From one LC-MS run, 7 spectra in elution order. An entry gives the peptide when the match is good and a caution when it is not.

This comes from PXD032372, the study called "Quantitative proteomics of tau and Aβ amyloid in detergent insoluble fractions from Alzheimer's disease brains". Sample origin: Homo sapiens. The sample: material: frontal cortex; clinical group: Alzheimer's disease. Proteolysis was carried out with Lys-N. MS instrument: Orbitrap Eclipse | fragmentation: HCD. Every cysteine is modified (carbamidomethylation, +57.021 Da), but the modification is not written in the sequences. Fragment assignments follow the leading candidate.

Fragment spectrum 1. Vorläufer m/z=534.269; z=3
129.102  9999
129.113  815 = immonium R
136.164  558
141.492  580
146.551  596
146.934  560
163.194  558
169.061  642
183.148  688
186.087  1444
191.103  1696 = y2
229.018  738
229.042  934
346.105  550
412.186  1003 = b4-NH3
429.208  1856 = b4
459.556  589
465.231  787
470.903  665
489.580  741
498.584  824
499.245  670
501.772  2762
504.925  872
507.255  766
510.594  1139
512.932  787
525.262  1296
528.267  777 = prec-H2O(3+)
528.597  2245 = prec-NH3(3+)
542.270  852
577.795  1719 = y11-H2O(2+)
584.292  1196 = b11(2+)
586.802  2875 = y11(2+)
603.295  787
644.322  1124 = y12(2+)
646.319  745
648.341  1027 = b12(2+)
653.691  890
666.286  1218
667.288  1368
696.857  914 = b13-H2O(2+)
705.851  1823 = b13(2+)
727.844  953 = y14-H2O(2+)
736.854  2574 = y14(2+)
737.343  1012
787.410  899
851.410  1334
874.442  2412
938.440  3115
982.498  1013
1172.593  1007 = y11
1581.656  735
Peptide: KGQDPLADRGEKDTA (confidence 90%)

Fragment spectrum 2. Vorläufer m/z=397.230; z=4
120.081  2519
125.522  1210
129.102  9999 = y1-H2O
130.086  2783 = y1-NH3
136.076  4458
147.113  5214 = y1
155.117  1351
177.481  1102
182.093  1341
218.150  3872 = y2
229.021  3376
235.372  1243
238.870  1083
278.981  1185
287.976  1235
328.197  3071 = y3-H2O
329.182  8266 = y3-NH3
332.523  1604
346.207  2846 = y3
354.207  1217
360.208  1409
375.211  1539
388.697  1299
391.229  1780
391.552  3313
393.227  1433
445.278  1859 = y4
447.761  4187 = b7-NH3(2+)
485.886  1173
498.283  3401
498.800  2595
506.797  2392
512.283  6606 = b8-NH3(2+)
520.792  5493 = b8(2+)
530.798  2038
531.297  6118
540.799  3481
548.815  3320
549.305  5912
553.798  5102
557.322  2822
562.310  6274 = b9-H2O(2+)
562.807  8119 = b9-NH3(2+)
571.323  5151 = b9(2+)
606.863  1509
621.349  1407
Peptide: KRLDRLEETVQAK (confidence 90%)

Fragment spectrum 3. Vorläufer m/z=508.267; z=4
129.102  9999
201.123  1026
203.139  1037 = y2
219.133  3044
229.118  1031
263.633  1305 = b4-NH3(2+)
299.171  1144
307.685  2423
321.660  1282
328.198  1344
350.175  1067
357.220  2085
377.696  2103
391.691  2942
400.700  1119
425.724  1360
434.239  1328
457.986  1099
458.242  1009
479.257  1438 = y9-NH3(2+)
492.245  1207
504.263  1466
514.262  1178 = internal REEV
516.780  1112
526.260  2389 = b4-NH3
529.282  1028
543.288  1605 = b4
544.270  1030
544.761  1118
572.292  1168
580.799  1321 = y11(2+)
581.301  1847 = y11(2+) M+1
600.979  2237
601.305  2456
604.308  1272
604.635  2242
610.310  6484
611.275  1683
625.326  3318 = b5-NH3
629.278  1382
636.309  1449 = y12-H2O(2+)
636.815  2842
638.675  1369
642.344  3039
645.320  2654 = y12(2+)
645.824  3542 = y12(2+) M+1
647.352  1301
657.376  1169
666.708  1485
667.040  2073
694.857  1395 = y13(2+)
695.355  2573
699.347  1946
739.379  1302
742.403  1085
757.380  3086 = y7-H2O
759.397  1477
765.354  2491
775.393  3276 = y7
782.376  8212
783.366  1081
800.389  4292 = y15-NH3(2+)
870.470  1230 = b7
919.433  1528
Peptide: KREEVVEEGAKEARSELA (confidence 90%)

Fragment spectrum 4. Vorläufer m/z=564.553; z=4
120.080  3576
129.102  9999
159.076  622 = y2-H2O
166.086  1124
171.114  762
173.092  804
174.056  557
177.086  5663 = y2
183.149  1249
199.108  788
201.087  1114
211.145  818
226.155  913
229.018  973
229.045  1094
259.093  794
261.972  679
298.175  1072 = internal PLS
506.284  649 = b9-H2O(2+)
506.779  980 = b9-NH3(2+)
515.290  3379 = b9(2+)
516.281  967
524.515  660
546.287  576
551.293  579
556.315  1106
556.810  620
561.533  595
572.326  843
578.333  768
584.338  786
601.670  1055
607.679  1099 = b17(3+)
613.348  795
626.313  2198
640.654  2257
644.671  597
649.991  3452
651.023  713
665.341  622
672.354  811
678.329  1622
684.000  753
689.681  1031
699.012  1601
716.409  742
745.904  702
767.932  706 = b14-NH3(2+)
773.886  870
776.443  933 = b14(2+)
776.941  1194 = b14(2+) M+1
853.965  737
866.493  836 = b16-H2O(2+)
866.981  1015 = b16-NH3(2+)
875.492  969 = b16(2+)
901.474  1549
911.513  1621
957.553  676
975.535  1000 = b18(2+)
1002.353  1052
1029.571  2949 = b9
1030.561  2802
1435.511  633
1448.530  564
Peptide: KTLQRSLSDPKPLSPTAEESA (confidence 90%)

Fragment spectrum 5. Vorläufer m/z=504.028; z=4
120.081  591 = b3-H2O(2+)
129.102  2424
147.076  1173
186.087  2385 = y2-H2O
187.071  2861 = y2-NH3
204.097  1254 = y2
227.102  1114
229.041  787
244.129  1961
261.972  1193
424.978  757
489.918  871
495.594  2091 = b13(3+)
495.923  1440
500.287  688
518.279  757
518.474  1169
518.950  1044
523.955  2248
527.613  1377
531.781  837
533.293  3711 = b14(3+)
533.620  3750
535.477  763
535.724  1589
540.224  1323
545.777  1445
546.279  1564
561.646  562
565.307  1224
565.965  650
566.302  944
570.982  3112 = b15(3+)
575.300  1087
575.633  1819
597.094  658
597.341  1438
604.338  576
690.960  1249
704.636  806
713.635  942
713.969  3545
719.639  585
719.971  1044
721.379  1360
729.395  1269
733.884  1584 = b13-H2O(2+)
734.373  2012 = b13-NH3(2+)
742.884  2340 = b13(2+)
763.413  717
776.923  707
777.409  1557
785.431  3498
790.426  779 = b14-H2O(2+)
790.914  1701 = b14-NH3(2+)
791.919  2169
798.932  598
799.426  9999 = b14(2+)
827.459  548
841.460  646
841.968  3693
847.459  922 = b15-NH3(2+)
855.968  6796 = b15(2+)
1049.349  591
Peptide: KGAPERILDRCSTILVQG (confidence 60%); another sequence or form (confidence 40%)

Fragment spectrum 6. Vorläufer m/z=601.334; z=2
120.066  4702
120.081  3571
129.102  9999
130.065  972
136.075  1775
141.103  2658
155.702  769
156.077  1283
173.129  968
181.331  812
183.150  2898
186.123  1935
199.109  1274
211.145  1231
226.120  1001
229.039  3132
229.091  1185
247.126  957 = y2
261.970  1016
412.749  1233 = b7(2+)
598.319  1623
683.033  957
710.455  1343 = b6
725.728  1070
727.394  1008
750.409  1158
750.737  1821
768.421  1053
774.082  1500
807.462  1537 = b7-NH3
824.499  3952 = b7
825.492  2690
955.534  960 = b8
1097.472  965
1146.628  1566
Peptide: KIQLINNMLD (confidence 90%)

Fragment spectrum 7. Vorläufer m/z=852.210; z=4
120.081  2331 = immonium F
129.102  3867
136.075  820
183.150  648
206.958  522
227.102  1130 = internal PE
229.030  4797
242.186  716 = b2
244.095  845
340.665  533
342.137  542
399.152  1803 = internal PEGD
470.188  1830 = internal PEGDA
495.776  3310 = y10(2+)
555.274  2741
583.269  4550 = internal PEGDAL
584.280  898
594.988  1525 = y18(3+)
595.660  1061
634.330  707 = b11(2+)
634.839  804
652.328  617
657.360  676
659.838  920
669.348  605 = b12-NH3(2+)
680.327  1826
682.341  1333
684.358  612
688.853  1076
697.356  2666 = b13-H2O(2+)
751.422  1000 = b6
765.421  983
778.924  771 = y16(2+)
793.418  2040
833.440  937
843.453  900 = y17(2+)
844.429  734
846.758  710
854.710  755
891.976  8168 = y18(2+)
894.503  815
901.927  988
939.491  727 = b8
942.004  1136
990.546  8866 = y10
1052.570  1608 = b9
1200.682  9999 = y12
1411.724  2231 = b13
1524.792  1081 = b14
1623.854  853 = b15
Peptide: KLTFFNSTLNTSGLVPEGDALPIPGAHRPGVVT (confidence 90%)